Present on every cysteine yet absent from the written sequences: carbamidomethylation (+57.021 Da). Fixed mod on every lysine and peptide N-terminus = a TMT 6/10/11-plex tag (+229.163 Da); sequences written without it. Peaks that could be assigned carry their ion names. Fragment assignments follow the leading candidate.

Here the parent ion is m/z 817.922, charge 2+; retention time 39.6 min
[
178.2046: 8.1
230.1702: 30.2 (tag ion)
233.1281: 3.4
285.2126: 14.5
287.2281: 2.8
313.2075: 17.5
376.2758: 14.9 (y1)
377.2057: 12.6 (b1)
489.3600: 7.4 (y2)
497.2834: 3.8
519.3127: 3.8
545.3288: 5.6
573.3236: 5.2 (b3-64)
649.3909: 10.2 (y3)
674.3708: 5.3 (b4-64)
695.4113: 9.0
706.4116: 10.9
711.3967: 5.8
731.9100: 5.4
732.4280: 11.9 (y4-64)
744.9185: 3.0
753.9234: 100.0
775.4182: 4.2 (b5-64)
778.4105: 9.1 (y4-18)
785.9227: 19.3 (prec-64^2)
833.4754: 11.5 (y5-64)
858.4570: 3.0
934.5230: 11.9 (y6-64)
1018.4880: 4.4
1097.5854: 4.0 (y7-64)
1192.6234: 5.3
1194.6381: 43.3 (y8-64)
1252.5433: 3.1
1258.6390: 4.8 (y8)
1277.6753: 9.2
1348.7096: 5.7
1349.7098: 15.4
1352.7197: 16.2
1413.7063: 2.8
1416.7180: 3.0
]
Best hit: M(ox)PYTTM(ox)CIK
Estimated confidence: high
Formula: C65[13C]8H121N13[15N]2O20S3
Calculated monoisotopic mass: 1633.8284 Da
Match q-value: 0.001
Order taken from the database: P2-M6

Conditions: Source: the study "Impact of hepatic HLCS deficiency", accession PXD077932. Sample: Mus musculus. Recorded for this sample: run type: fraction series; material: liver; genotype: Hlcs floxed; time: 24 h fasted; tmt mix: eGFP-injected control and iCre-injected Hlcs liver knockout; fraction: 5. The proteins had been digested by trypsin. Spectra were recorded on Orbitrap Fusion Lumos using HCD fragmentation.